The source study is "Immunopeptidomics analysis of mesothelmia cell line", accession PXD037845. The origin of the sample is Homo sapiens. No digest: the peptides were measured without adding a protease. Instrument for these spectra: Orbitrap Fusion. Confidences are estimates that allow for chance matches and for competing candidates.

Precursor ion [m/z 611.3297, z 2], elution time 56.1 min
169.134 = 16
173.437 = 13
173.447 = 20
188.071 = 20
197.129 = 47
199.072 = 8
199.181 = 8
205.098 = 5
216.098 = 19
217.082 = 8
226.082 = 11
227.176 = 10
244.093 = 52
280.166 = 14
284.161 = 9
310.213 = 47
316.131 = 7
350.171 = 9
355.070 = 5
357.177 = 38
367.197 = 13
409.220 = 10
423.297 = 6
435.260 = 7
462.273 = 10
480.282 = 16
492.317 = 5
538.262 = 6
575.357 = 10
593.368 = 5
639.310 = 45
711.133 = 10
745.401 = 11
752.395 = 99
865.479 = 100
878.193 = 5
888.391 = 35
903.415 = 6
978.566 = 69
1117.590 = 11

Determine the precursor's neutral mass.
With 1.00728 as the proton mass, (m/z − 1.00728) × 2 = 1220.645 Da.

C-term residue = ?
Y, tyrosine.

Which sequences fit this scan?
NELLLTERAY - confident, 99%

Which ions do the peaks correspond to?
409.220 y3+
538.262 y4+
639.310 y5+
752.395 y6+
865.479 y7+
978.566 y8+
244.093 b2+
357.177 b3+
226.082 b2-H2O+
216.098 a2+
199.181 internal LL-CO
227.176 internal LL

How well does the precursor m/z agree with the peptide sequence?
The error is +3.9 ppm relative to the theoretical m/z of 611.3273.

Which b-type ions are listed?
b2 and b3.

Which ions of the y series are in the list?
y3, y4, y5, y6, y7 and y8.

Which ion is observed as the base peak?
The peak at m/z 865.479 belongs to y7+, i.e. the last 7 residues (LLTERAY), charge 1+.